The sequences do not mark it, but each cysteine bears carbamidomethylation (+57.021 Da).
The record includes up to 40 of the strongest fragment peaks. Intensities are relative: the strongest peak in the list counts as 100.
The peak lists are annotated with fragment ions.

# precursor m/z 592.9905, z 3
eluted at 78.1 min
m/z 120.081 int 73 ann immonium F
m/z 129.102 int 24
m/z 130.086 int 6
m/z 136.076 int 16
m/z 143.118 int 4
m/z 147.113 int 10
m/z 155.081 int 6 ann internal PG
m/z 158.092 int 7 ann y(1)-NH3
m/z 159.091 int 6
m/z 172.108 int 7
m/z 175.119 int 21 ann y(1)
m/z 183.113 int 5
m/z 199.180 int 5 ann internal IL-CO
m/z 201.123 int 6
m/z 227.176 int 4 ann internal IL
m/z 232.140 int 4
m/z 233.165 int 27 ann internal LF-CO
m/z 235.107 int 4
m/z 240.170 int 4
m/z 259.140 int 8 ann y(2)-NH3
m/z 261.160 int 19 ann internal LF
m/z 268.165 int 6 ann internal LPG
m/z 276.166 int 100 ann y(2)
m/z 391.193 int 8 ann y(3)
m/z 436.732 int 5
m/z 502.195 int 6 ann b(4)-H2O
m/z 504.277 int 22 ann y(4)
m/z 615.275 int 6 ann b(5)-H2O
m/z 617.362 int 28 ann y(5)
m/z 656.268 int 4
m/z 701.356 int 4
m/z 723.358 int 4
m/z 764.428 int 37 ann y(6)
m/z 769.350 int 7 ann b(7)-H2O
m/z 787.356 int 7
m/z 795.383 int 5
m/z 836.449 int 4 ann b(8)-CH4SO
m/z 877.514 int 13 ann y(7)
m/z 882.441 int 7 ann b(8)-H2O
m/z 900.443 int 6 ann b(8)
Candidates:
  EM(ox)KDLPGILFIIDTR (confidence 0.99)
Elemental formula: C80H133N19O24S | Monoisotopic mass: 1775.9492 Da | Precursor mass error: +0.3 ppm | Cleavages seen: 7 of 14 | Protein: Small ribosomal subunit protein uS2 (rpsB, Q73K75) | Stretches of unproven order: E1-I8

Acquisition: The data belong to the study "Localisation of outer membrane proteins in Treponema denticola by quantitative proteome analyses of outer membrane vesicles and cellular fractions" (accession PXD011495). Sample source (organism): Treponema denticola ATCC 35405. Conditions of this sample: strain: ATCC 35405. Digestion enzyme: trypsin. Mass spectrometer: Q Exactive.